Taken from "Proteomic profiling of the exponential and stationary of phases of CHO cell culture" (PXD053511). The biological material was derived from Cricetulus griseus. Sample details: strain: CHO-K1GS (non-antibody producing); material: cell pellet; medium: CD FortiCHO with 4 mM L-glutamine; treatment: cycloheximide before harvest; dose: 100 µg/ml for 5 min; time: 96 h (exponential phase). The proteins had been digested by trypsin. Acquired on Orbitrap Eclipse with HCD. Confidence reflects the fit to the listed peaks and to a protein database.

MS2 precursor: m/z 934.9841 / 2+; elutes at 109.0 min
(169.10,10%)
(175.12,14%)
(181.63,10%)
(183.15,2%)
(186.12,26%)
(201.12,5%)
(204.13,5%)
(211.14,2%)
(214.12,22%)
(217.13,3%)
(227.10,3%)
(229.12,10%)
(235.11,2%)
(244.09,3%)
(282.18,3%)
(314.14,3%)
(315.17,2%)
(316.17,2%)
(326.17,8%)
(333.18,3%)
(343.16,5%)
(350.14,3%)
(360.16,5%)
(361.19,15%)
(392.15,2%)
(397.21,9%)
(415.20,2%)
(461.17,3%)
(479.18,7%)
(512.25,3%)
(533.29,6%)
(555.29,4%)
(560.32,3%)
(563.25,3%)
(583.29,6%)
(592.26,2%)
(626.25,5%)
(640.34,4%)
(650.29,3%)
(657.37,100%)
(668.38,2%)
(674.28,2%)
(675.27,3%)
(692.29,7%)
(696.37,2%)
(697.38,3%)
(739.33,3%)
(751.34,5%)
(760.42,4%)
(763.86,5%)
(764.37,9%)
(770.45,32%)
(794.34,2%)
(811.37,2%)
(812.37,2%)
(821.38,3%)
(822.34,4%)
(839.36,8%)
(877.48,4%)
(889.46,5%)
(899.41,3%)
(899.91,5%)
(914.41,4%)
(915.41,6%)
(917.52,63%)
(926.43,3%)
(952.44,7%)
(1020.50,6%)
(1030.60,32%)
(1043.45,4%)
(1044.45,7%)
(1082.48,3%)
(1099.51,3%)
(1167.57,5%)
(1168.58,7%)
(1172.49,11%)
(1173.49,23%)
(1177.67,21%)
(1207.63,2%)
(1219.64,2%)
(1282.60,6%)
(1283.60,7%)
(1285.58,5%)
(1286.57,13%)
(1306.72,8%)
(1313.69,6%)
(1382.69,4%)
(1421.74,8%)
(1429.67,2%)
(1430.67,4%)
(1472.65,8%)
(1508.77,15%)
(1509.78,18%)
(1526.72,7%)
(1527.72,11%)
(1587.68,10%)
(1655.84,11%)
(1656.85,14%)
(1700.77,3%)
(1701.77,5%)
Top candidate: NVFSDEFIFLPGNTLR [0.99]
Molecular formula: C87H129N21O25
Theoretical neutral mass: 1867.9468 Da
Intensity explained: 57%
Bonds covered: 11 of 15
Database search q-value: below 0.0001
Precursor neutral mass: 1867.954 Da
Residues the ladder does not order: N1-V2, G12-L15
Ions assigned: 175.12 y1, 560.32 y5, 657.37 y6, 770.45 y7, 917.52 y8, 1030.60 y9, 1177.67 y10, 1306.72 y11, 1421.74 y12, 1508.77 y13, 1655.84 y14, 214.12 b2, 361.19 b3, 563.25 b5, 692.29 b6, 839.36 b7, 952.44 b8, 1099.51 b9, 640.34 y6-NH3, 674.28 b6-H2O, 675.27 b6-NH3, 822.34 b7-NH3, 1082.48 b9-NH3, 186.12 a2, 811.37 a7, 183.15 internal LP-CO, 211.14 internal LP, 235.11 internal FS, 350.14 internal FSD, 392.15 internal DEF, 479.18 internal FSDE, 812.37 a7 13C, 1509.78 y13 13C, 1656.85 y14 13C
Apparently also in the isolation window: APLDWIEEYTTGMADR, 2+, precursor 934.44. Ions: 169.10 b2, 282.18 b3, 397.21 b4, 583.29 b5, 650.29 y6, 696.37 b6, 751.34 y7, 914.41 y8, 1043.45 y9, 1172.49 y10, 1285.58 y11